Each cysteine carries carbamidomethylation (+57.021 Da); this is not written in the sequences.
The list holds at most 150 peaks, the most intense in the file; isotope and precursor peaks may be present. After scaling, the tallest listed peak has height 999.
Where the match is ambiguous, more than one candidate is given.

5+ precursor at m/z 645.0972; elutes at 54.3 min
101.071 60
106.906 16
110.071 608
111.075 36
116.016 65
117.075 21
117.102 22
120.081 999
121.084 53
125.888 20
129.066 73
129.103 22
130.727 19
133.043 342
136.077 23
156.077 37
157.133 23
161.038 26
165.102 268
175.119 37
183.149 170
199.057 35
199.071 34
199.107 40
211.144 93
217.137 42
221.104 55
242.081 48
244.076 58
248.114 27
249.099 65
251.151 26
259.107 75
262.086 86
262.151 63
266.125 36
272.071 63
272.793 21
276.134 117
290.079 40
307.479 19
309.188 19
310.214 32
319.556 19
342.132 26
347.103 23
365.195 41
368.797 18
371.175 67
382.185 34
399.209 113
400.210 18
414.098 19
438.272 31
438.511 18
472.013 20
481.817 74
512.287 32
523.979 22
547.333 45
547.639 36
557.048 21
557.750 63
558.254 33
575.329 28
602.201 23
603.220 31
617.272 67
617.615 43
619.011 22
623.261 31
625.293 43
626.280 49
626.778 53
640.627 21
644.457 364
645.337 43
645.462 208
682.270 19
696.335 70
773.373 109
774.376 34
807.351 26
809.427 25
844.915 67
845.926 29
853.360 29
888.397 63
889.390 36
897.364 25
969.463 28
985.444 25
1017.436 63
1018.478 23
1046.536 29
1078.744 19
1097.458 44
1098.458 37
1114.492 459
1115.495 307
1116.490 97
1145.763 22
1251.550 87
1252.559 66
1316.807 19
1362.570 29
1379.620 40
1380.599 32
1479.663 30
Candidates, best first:
1. FQCEGSETHLALCPIVQHPEDTCIHSR 0.90
Modifications: only the fixed ones; Chemical formula: C135H209N41O45S3; Theoretical neutral mass: 3220.4488 Da; Error: +0.2 ppm; Explained intensity: 66%; Bond coverage: 12 of 26; From protein: Scavenger receptor cysteine-rich type 1 protein M160 (CD163L1, Q9NR16); Organism: Homo sapiens; Measured neutral mass: 3220.450 Da; Order not fixed by the main ion series: F1-Q2, C3-C13, P14-V16, T22-C23
Identified fragments:
175.119	y(1)
262.151	y(2)
399.209	y(3)
512.287	y(4)
773.373	y(6)
888.397	y(7)
1017.436	y(8)
1114.492	y(9)
557.750	y(9)²⁺
1251.550	y(10)
626.280	y(10)²⁺
1379.620	y(11)
844.915	y(14)²⁺
276.134	b(2)
382.185	y(3)-NH3
1097.458	y(9)-NH3
617.272	y(10)-H2O²⁺
1362.570	y(11)-NH3
259.107	b(2)-NH3
183.149	int PI-CO
211.144	int PI
244.076	int TC-H2O
251.151	int HL
262.086	int TC
266.125	int QH
272.071	int CE-H2O
290.079	int CE
310.214	int PIV
342.132	int PED
347.103	int CEG
365.195	int VQH
371.175	int LCP
438.272	int PIVQ
575.329	int PIVQH
101.071	immonium Q
110.071	immonium H
120.081	immonium F
133.043	immonium C(cam)
111.075	immonium H M+1
121.084	immonium F M+1
400.210	y(3) M+1
558.254	y(9)²⁺ M+1
626.778	y(10)²⁺ M+1
774.376	y(6) M+1
1098.458	y(9)-NH3 M+1
1115.495	y(9) M+1
1116.490	y(9) M+2
1252.559	y(10) M+1

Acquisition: Taxon: Homo sapiens. The protein sample was treated with trypsin for digestion. The spectra were recorded with HCD fragmentation.